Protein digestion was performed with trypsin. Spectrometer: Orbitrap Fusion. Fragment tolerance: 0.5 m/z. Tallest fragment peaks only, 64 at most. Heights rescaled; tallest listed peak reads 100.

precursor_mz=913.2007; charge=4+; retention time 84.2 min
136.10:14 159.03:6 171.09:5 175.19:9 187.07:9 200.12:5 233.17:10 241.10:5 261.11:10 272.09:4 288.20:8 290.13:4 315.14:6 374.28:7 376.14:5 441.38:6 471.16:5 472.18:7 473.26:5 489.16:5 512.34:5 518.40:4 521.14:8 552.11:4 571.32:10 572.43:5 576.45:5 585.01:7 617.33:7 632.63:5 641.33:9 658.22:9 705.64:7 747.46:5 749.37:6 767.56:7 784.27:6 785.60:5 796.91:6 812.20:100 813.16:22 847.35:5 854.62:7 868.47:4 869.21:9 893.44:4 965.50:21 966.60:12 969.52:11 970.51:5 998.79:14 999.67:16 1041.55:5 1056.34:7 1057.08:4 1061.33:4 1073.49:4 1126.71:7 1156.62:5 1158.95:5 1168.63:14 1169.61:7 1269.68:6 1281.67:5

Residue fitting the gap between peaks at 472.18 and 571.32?
The spacing comes out at 99.14. That corresponds to valine (V), residue mass 99.07.

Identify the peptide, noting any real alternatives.
DVTRVPVSDAQLEEDPYLPPYYHPGPEAPEIR
Probability: 0.99

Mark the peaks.
136.10 -> imm Y, 175.19 -> y(1), 187.07 -> a(2), 472.18 -> b(4), 521.14 -> b(10)^2+, 571.32 -> b(5), 572.43 -> b(5) isotope, 641.33 -> b(12)^2+, 749.37 -> b(7)-H2O, 767.56 -> b(7), 812.20 -> y(14)^2+, 854.62 -> b(8), 868.47 -> y(8), 965.50 -> y(9), 966.60 -> y(9) isotope, 969.52 -> b(9), 970.51 -> b(9) isotope, 998.79 -> y(17)^2+, 1168.63 -> b(11), 1169.61 -> b(11) isotope, 1281.67 -> b(12)

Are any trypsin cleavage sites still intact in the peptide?
The missed-cleavage count is 1, with no cut after R4.